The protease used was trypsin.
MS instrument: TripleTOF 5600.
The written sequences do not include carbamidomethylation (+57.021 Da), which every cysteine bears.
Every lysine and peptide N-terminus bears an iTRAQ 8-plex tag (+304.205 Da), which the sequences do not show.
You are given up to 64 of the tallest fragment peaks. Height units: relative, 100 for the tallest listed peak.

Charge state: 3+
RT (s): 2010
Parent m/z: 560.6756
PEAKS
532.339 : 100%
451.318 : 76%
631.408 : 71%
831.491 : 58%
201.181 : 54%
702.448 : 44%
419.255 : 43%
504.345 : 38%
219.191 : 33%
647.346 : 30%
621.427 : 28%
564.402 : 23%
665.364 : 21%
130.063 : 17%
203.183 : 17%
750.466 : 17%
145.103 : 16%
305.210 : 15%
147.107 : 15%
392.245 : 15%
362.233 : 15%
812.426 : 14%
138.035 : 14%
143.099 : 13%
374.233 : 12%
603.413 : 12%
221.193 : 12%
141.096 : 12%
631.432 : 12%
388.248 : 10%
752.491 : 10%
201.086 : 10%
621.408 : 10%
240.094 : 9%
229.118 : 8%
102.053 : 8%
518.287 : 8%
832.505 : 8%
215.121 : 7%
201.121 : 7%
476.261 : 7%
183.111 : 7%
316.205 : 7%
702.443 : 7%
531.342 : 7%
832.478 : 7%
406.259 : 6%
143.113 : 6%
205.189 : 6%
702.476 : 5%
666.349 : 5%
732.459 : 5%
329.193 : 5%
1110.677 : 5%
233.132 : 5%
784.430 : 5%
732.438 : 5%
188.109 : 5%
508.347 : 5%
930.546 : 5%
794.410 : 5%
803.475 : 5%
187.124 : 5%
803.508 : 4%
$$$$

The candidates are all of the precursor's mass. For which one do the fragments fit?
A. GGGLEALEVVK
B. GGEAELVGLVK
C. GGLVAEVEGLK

C.

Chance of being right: 99%
Peak annotations: {"451.318": "y1", "564.402": "y2", "621.427": "y3", "750.466": "y4", "362.233": "b1", "419.255": "b2", "532.339": "b3", "631.408": "b4", "702.443": "b5", "831.491": "b6", "603.413": "y3-H2O", "732.459": "y4-H2O", "832.505": "y5-NH3", "504.345": "a3", "201.086": "int AE", "229.118": "int EV", "305.210": "intact tag"}